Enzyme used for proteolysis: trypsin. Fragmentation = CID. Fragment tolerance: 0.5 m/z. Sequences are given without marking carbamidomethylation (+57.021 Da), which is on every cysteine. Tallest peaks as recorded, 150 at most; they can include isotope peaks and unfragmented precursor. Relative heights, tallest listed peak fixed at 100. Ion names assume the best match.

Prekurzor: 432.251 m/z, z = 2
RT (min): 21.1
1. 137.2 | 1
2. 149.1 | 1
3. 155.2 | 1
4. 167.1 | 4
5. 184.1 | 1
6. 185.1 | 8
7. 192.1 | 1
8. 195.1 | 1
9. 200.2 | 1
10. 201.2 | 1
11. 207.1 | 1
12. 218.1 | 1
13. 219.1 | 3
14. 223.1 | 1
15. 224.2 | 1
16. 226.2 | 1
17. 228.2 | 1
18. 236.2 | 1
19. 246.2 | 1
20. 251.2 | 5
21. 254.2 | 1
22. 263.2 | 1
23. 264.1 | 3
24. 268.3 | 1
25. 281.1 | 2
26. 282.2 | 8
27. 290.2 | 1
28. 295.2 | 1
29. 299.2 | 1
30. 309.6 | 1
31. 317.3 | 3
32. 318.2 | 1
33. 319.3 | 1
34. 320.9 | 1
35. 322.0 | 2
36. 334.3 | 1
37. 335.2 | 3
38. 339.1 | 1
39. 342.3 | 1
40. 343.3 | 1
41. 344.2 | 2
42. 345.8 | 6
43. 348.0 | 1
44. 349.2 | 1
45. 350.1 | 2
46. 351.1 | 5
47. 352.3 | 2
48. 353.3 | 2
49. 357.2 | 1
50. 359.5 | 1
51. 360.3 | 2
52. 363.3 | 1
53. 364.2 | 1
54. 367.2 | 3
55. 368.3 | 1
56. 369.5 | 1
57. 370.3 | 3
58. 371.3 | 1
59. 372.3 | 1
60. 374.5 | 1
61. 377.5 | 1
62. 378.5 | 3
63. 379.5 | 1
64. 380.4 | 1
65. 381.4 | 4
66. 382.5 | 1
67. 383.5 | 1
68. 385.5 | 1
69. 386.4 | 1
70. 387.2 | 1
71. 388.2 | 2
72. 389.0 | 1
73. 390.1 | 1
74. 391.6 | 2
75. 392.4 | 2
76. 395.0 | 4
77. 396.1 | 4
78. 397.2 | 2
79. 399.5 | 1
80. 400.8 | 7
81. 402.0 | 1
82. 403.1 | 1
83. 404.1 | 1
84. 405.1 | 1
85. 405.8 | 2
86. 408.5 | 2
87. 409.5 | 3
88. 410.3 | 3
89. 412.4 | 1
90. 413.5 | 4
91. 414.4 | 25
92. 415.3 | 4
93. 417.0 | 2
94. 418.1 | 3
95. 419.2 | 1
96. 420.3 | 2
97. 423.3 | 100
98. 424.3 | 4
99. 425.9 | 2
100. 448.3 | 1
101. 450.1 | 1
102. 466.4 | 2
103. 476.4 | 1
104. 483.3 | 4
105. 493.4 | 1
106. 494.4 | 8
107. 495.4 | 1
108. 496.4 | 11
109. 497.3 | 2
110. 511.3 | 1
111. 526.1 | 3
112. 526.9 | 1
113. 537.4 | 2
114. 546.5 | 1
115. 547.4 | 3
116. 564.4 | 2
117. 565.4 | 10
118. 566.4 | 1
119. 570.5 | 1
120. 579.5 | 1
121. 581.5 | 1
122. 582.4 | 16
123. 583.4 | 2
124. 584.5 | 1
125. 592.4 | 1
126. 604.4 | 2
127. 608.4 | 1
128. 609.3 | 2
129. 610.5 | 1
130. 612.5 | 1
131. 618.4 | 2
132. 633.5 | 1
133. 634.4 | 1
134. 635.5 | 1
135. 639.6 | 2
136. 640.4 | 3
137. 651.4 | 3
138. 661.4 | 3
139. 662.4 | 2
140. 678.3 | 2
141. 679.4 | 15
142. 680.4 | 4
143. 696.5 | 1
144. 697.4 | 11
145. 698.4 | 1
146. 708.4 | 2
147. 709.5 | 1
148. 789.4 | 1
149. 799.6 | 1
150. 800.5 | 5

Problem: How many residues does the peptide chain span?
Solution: It has 7 residues.

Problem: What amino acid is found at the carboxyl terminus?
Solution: Arginine [R].

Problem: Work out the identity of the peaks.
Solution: 185.1 [y1+], 370.3 [y3+], 483.3 [y4+], 582.4 [y5+], 697.4 [y6+], 381.4 [b3+], 494.4 [b4+], 565.4 [b5+], 679.4 [b6+], 264.1 [b2-H2O+], 547.4 [b5-H2O+], 661.4 [b6-H2O+], 651.4 [a6+], 423.3 [prec-H2O++], 371.3 [y3+ iso1], 382.5 [b3+ iso1], 495.4 [b4+ iso1], 566.4 [b5+ iso1], 583.4 [y5+ iso1], 698.4 [y6+ iso1]

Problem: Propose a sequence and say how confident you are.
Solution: R[+10.0083]DVLANR[+10.0083]
Match probability: 99%

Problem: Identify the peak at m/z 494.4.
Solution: m/z 494.4, ion b4+, the first 4 residues (RDVL), charge 1+.

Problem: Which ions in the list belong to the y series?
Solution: y1, y3, y4, y5 and y6.

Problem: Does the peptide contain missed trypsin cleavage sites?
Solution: It has none.